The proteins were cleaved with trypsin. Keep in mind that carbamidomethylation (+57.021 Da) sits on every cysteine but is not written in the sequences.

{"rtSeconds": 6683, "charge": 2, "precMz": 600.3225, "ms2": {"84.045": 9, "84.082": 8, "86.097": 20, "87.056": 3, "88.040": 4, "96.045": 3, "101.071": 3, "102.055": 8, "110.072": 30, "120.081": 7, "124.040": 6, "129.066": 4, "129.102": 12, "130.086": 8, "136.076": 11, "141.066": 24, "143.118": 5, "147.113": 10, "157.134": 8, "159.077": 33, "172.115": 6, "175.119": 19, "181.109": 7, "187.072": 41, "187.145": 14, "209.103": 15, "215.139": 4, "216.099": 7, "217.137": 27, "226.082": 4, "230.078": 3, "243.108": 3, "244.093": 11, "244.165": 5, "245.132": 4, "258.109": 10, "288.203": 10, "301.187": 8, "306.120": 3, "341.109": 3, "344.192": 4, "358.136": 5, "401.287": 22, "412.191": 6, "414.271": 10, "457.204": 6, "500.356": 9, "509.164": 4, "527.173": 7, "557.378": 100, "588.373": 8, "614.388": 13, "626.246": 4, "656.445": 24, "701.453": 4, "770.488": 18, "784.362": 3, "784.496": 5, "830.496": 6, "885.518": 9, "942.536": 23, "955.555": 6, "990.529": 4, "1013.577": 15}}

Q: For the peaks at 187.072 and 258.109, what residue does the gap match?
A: With a residue mass of 71.037, alanine (A) matches the gap of 71.037.

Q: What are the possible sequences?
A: GEAGDNVGVLLR
Probability: 99%

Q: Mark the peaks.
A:
84.045: Imm-E-H2O
86.097: Imm-L/I
87.056: Imm-N
88.040: Imm-D
101.071: internal-AG-CO
102.055: Imm-E
129.066: internal-AG
159.077: a2
175.119: y1
187.072: b2
230.078: internal-DN
244.093: internal-AGD
258.109: b3
288.203: y2
358.136: internal-AGDN
401.287: y3
500.356: y4
527.173: b6-NH3
557.378: y5
626.246: b7-NH3
656.445: y6
770.488: y7
885.518: y8
942.536: y9
1013.577: y10

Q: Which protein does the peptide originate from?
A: Elongation factor Tu (tuf, P56003, Helicobacter pylori), residues 274 to 285.

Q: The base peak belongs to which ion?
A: Ion: y5. m/z: 557.378. Corresponds to the last 5 residues (GVLLR), charge 1+.

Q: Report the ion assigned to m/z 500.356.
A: It is y4 at m/z 500.356: the last 4 residues (VLLR), charge 1+.

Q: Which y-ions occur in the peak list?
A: y1, y2, y3, y4, y5, y6, y7, y8, y9 and y10.